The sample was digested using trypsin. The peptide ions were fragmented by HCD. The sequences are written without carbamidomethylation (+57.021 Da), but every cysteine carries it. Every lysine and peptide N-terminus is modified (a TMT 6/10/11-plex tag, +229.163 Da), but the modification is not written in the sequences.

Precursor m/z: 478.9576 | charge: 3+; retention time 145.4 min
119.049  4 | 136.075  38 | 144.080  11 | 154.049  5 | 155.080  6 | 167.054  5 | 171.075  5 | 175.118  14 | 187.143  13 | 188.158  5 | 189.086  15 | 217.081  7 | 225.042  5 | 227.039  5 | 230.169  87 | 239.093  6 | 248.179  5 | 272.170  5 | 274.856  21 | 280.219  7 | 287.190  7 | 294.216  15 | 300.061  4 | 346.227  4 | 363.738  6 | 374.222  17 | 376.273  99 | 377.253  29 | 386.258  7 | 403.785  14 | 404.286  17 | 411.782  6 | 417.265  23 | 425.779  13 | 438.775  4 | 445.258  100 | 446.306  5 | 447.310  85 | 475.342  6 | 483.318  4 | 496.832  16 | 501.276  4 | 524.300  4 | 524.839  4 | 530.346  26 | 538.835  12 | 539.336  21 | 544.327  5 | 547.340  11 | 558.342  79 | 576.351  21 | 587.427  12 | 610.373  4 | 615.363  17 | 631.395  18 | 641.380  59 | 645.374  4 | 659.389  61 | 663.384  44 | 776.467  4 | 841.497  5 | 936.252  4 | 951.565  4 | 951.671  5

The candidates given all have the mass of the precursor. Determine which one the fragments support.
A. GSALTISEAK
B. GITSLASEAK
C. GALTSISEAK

Answer: A (GSALTISEAK). Matched b and y fragment ions: 10 for A, 5 for B and 7 for C.

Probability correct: 99%
Fragment matches: {"376.273": "y1+", "447.310": "y2+", "576.351": "y3+", "663.384": "y4+", "776.467": "y5+", "287.190": "b1+", "374.222": "b2+", "445.258": "b3+", "558.342": "b4+", "659.389": "b5+", "645.374": "y4-H2O+", "641.380": "b5-H2O+", "841.497": "b7-H2O+", "346.227": "a2+", "417.265": "a3+", "530.346": "a4+", "631.395": "a5+", "189.086": "internal SE-CO", "217.081": "internal SE", "230.169": "tag ion"}